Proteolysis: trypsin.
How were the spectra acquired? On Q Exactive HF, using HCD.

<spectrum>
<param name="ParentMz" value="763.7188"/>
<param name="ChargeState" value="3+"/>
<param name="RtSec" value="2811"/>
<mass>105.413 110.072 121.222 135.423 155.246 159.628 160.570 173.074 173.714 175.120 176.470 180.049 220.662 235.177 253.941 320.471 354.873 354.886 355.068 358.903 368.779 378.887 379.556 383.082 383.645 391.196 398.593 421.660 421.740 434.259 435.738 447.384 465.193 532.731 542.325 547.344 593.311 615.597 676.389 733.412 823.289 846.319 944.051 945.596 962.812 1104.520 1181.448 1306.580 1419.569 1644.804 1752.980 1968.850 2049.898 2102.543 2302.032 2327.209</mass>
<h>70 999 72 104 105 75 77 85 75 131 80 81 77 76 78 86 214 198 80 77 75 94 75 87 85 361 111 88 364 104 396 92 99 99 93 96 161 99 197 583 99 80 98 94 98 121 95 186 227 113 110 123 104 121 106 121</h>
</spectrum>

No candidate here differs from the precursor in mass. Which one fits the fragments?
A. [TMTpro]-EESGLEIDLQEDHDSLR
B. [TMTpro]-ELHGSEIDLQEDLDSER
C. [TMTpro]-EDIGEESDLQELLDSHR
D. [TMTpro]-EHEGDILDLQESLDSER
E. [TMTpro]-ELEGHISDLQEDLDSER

Answer: E
b and y ions matched to peaks: 2 for A, 6 for B, 2 for C, 3 for D and 10 for E.

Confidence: almost certain, 99%
Marked peaks:
- immonium H, 110.072
- b4+, 733.412
- b5++, 435.738
- y3+, 391.196
- b3+, 676.389
- y11+, 1306.580
- b8++, 593.311
- y1+, 175.120
- y9+, 1104.520
- b1+, 434.259
- b2+, 547.344